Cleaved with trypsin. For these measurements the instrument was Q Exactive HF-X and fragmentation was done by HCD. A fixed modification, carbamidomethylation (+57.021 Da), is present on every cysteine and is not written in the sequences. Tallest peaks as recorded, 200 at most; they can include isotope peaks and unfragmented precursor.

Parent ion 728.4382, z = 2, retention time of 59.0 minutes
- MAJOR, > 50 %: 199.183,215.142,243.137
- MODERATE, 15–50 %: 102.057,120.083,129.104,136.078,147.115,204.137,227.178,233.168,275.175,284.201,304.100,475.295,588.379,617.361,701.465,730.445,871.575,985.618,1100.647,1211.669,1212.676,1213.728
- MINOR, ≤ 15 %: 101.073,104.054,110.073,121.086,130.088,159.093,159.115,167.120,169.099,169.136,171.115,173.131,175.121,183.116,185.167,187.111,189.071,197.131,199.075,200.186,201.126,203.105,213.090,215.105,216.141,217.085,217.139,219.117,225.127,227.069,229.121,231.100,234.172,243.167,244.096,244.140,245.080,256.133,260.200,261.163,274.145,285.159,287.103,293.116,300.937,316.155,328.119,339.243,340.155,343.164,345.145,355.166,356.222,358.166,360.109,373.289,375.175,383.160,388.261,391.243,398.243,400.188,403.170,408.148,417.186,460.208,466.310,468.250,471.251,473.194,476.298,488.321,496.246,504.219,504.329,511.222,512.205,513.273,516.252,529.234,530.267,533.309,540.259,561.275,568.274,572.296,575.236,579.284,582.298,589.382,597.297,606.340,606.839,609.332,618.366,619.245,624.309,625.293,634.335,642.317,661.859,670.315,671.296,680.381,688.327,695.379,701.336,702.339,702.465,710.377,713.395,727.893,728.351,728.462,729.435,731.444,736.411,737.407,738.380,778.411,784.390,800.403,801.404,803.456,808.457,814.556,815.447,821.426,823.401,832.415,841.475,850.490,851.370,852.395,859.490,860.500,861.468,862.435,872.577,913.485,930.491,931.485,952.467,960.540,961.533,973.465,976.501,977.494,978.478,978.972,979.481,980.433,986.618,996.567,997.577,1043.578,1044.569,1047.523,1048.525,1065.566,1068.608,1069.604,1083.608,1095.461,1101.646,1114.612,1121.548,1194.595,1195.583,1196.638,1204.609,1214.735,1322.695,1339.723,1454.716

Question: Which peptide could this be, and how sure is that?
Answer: LELDNGLIISIAGK
Confidence in the match: confident, 99%
Runners-up: -

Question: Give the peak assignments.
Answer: imm. E = 102.057, y(1)-H2O = 129.104, y(1)-NH3 = 130.088, y(1) = 147.115, y(2)-NH3 = 187.111, y(2) = 204.137, a(2) = 215.142, b(2)-H2O = 225.127, b(2) = 243.137, b(2)+i = 244.140, y(3) = 275.175, int(GLI) = 284.201, int(NGL) = 285.159, int(DNG) = 287.103, int(ELD-H2O) = 340.155, int(LDN) = 343.164, b(3) = 356.222, int(ELD) = 358.166, y(4) = 388.261, int(NGLI) = 398.243, int(LDNG) = 400.188, b(4) = 471.251, y(5) = 475.295, y(5)+i = 476.298, b(5)-NH3 = 568.274, y(6) = 588.379, y(6)+i = 589.382, b(6)-H2O = 624.309, b(6)-NH3 = 625.293, b(6) = 642.317, y(7) = 701.465, y(7)+i = 702.465, b(7)-NH3 = 738.380, y(8) = 814.556, y(9) = 871.575, y(9)+i = 872.577, y(10) = 985.618, y(10)+i = 986.618, b(10) = 1068.608, b(10)+i = 1069.604, y(11) = 1100.647, y(11)+i = 1101.646, y(12) = 1213.728, y(12)+i = 1214.735

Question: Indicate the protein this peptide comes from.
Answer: DUF4430 domain-containing protein (CNY62_03205, A0A1D2K1T0, Brochothrix thermosphacta), residues 74 to 87 (other genes whose proteins hold it: 1).

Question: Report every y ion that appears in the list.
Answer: y1, y2, y3, y4, y5, y6, y7, y8, y9, y10, y11 and y12.

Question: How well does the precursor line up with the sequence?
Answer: Against the calculated m/z of 728.4245, the error is +18.8 ppm.

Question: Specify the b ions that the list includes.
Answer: b2, b3, b4, b6 and b10.